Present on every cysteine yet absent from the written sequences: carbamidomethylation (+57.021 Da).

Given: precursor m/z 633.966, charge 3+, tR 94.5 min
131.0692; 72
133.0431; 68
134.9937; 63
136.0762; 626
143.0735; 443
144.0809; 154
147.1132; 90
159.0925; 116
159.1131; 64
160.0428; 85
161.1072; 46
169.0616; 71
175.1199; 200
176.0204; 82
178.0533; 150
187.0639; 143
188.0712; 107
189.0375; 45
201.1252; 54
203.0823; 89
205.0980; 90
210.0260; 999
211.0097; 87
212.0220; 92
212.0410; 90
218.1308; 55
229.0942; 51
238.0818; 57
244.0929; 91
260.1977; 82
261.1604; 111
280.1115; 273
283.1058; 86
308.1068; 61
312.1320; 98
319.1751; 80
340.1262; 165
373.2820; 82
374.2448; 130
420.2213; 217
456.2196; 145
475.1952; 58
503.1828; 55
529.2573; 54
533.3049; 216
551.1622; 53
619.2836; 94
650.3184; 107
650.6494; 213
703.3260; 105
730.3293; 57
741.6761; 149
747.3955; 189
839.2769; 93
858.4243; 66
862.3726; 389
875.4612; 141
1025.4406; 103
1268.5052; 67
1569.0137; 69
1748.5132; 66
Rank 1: RSPDYQDYQDVITGSR [0.99]
Modifications: none
Chemical formula: C80H122N24O30
Matched intensity: 31%
Cleavages seen: 10 of 15
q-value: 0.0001
Order not shown by the fragments: R1-D4, Q6-D7, G14-S15
Peaks accounted for: imm(Y) at 136.08 | y1 at 175.12 | y3 at 319.18 | y4 at 420.22 | b4 at 456.22 | y5 at 533.30 | b5 at 619.28 | b6-NH3 at 730.33 | y7 at 747.40 | y8-NH3 at 858.42 | b7 at 862.37 | y8 at 875.46 | b8 at 1025.44 | b10 at 1268.51

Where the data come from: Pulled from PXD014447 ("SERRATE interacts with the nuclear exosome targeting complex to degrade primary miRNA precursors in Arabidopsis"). Sampled organism(s): Arabidopsis thaliana. Cleavage enzyme: trypsin. Which instrument? Q Exactive.